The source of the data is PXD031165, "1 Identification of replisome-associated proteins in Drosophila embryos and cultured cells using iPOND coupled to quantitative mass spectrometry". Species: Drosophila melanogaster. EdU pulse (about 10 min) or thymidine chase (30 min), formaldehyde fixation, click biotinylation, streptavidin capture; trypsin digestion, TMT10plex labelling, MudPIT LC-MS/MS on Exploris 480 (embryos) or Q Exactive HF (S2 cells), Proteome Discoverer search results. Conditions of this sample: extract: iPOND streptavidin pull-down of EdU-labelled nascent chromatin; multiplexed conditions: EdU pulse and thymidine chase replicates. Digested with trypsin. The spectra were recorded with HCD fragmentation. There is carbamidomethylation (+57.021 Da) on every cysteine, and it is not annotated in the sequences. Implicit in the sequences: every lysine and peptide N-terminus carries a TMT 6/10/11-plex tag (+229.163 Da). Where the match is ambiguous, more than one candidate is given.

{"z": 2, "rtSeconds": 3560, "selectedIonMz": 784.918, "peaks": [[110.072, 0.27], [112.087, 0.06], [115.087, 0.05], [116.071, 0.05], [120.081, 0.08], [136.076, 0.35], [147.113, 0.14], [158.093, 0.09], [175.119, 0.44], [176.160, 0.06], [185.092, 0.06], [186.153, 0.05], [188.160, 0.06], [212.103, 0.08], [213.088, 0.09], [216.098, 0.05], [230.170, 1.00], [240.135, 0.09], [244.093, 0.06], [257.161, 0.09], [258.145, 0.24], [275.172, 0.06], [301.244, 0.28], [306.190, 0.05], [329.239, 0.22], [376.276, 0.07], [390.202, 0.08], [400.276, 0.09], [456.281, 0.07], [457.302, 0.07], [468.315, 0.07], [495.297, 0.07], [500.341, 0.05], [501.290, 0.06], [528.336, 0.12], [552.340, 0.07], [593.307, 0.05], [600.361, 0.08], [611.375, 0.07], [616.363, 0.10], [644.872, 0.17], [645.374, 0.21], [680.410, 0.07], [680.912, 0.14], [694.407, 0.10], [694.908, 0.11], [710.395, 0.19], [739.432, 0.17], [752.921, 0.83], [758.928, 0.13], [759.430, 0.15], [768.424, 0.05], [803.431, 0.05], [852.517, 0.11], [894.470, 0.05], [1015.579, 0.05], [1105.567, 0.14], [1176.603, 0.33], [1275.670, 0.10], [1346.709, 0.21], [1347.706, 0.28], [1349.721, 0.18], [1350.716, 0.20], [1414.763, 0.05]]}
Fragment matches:
- 175.12: y1
- 894.47: y7
- 329.24: b1
- 400.28: b2
- 457.30: b3
- 528.34: b4
- 803.43: b6
- 158.09: y1-NH3
- 1105.57: y10-CH4SO
- 1176.60: y11-CH4SO
- 611.38: b5-CH4SO
- 739.43: b6-CH4SO
- 852.52: b7-CH4SO
- 1015.58: b8-CH4SO
- 301.24: a1
- 500.34: a4
- 752.92: precursor-CH4SO(2+)
- 112.09: immonium R-NH3
- 136.08: immonium Y
- 230.17: tag ion
Leading candidate: VAGAM(ox)QLYSVER (secure)
Modifications: oxidation on M5 | Monoisotopic mass: 1567.8231 Da | Cleavages seen: 7 of 11 | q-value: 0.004 | From protein: Clathrin heavy chain (Chc, P29742) | Position in protein: 177-188 | Taxon: Drosophila melanogaster | Measured neutral mass: 1567.821 Da | Stretches of unproven order: L7-E11